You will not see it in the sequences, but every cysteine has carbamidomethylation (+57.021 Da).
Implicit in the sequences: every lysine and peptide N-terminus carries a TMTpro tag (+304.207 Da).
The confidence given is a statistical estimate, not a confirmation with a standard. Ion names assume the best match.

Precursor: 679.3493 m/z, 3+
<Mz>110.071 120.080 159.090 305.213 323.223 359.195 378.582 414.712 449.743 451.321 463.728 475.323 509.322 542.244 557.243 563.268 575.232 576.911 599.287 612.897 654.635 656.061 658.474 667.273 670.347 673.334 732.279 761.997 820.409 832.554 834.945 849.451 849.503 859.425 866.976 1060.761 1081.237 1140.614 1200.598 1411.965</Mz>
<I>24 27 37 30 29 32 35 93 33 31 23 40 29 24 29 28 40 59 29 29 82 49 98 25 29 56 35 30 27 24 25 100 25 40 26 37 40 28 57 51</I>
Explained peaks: b2 at 475.323; y9-H2O 2+ at 449.743; precursor-H2O 3+ at 673.334; W immonium at 159.090; whole tag at 305.213
Leading candidate: GIWSEGADGTDINAVAR, possible; or SDSGSTSGGSKSQSR, unlikely
More than one sequence is compatible with the scan.
Precursor neutral mass: 2035.026 Da

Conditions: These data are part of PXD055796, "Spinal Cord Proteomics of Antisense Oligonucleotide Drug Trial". Sample from Homo sapiens. Experimental condition: run type: fraction series; material: spinal cord tissue; extract: high-pH reversed-phase peptide fraction; fraction: 60. Proteins were digested with trypsin. Fragmentation by HCD; spectra measured on Orbitrap Astral.